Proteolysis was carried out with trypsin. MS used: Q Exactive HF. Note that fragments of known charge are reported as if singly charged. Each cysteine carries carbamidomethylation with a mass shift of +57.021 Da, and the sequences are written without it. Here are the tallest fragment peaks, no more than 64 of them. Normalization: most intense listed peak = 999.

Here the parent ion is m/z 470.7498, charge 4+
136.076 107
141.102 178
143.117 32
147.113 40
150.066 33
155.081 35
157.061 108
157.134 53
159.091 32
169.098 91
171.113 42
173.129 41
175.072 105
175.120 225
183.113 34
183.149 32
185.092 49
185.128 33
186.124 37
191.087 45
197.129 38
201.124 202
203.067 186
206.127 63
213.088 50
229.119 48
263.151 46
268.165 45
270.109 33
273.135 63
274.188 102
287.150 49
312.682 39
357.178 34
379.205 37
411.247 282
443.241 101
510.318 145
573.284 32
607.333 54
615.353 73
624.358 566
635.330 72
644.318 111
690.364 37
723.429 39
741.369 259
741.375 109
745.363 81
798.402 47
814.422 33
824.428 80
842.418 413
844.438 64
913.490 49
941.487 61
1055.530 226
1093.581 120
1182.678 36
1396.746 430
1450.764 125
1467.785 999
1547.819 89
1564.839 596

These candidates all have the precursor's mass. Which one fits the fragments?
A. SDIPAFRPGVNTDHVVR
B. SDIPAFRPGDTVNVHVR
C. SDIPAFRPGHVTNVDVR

(B)

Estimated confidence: 99%
Assigned peaks:
y13: 1467.785
y14: 1564.839
y5: 624.358
y12: 1396.746
y3: 411.247
y1: 175.120
int. TV: 201.124
b2: 203.067
int. PA-CO: 141.102
y4: 510.318
y13-NH3: 1450.764
y10: 1093.581
a2: 175.072
y2: 274.188
int. PA: 169.098
y14-NH3: 1547.819
b16-H2O^2: 844.438
y3^2: 206.127
b9: 941.487
y5-NH3: 607.333
a9: 913.490
int. DI: 229.119
int. TV-CO: 173.129
y5^2: 312.682
y6: 723.429
y12-NH3^2: 690.364
int. PG: 155.081
int. TV-H2O: 183.113
int. PGD: 270.109